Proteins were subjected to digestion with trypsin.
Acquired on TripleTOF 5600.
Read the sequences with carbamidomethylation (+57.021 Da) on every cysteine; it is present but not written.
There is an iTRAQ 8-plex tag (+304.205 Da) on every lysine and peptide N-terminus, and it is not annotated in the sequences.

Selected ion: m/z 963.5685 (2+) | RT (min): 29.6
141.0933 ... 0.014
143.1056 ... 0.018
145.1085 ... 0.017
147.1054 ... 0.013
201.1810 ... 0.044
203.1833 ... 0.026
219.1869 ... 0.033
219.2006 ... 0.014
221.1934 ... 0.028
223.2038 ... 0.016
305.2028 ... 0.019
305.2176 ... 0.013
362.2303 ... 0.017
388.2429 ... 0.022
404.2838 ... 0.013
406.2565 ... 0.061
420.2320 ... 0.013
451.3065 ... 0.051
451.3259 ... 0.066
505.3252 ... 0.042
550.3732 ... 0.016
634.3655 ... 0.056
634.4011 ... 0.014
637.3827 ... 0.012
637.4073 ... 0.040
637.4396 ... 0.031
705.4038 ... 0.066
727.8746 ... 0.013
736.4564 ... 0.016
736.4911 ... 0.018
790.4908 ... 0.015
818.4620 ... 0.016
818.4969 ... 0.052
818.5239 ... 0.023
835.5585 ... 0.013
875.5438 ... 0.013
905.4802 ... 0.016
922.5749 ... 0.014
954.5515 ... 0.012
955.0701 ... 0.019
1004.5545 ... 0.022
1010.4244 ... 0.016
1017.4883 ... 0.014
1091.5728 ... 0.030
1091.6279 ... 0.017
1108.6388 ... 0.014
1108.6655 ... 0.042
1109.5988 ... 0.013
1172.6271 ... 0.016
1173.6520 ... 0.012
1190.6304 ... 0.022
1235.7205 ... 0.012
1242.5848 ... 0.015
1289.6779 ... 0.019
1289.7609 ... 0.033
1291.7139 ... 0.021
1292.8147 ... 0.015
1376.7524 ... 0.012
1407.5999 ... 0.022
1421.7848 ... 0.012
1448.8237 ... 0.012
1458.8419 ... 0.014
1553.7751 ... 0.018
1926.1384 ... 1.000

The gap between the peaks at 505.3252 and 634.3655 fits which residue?
Gap of 129.0403 observed, consistent with residue mass 129.0426 for glutamate (E).

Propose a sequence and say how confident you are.
TVEAIGESVVSVK
Chance of being right: 99%

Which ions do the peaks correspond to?
| m/z | ion |
|---|---|
| 406.2565 | b1 |
| 451.3259 | y1 |
| 505.3252 | b2 |
| 550.3732 | y2 |
| 634.3655 | b3 |
| 637.4073 | y3 |
| 705.4038 | b4 |
| 736.4911 | y4 |
| 790.4908 | a5 |
| 818.4969 | b5 |
| 818.5239 | y5-NH3 |
| 835.5585 | y5 |
| 922.5749 | y6 |
| 954.5515 | precursor-H2O++ |
| 955.0701 | precursor-NH3++ |
| 1004.5545 | b7 |
| 1091.5728 | b8 |
| 1091.6279 | y8-NH3 |
| 1108.6388 | y8 |
| 1172.6271 | b9-H2O |
| 1190.6304 | b9 |
| 1376.7524 | b11 |
| 1421.7848 | y11 |

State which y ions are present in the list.
y1, y2, y3, y4, y5, y6, y8 and y11.

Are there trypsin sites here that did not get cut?
None.

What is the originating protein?
Patellin-3 (Ahy_B03g067309, A0A445A6E4), residues 247 to 259.

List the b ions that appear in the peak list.
b1, b2, b3, b4, b5, b7, b8, b9 and b11.